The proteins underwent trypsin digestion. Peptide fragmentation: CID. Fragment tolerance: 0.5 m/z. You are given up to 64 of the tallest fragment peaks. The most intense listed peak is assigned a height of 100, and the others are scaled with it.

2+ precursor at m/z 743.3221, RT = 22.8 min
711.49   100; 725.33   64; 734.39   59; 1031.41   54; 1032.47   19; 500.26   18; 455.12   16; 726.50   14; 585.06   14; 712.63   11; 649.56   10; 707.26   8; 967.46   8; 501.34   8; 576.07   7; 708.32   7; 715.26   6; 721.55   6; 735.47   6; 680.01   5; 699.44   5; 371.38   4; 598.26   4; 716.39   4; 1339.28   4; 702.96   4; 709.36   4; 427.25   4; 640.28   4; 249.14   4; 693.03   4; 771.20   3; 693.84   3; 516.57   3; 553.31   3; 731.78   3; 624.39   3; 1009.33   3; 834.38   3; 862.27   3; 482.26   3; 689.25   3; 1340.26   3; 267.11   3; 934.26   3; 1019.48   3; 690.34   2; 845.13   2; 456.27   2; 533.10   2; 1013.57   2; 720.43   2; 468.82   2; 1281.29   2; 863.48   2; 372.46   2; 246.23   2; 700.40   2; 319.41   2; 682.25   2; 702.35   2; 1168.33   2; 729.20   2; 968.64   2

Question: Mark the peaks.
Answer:
624.39  y5
771.20  y6 +F
934.26  y7 +Y
1031.41  y8 +P
585.06  y9++ +H
649.56  y10++ +E
455.12  b4
715.26  b6 +PY
862.27  b7 +F
1009.33  b8 +M[Oxidation]
427.25  a4
834.38  a7
734.39  prec-H2O++
456.27  b4 isotope
1032.47  y8 isotope

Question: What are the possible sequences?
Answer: TSEHPYFM[Oxidation]QSDK 0.99

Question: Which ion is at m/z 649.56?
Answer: Ion: y10++. m/z: 649.56. Corresponds to the last 10 residues (EHPYFMQSDK), charge 2+.